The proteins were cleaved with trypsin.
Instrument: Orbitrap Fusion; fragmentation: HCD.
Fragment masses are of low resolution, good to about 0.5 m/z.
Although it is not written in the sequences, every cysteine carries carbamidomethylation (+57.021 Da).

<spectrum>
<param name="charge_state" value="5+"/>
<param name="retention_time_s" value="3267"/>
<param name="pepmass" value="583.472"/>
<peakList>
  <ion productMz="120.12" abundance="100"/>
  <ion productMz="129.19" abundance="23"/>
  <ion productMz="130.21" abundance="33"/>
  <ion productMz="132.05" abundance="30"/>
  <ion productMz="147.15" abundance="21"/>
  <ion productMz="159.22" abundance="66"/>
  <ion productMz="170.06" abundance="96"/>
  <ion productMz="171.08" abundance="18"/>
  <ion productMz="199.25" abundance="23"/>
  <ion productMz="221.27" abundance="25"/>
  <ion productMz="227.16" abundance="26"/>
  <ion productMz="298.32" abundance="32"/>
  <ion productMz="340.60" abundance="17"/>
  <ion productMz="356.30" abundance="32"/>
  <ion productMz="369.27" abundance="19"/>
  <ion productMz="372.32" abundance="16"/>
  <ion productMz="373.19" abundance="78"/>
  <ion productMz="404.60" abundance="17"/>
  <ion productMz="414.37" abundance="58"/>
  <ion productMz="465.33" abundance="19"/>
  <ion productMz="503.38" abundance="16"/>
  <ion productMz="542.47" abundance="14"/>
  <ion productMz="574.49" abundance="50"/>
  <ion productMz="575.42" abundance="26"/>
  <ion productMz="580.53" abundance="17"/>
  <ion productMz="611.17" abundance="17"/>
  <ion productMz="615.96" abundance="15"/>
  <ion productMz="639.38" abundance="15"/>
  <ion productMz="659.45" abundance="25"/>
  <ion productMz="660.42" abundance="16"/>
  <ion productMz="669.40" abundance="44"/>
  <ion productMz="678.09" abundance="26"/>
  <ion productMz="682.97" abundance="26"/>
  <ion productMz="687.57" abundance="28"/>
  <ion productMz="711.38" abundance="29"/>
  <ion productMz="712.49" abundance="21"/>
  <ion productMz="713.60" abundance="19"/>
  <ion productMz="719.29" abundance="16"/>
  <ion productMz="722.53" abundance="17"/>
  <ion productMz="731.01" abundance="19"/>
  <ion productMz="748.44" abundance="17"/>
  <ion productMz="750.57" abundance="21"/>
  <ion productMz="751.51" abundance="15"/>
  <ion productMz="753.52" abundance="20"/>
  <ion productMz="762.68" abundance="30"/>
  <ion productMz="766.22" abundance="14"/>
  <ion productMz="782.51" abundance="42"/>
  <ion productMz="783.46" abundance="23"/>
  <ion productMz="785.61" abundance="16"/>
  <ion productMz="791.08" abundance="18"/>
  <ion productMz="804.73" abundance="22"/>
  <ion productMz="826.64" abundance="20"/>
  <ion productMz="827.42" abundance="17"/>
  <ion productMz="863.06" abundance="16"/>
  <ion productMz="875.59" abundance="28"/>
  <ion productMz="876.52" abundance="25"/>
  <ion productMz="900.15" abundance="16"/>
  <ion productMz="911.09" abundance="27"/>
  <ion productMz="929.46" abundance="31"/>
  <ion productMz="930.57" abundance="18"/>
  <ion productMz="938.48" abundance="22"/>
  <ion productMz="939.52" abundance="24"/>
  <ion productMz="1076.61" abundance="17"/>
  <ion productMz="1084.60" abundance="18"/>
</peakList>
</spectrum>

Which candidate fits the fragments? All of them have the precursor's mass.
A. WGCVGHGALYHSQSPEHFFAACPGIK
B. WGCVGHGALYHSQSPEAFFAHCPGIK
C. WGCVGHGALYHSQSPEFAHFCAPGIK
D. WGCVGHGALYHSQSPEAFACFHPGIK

The answer is B.

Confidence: 0.99
Peak identities: 120.12 [imm(F)] | 159.22 [imm(W)] | 414.37 [y4] | 574.49 [y5] | 782.51 [y7] | 356.30 [y6++] | 929.46 [y8] | 711.38 [y6] | 687.57 [y12++] | 129.19 [y1-H2O] | 783.46 [y7 iso1] | 938.48 [b9] | 804.73 [y22+++] | 147.15 [y1] | 465.33 [y8++] | 731.01 [y13++] | 930.57 [y8 iso1] | 1076.61 [y9] | 503.38 [b4]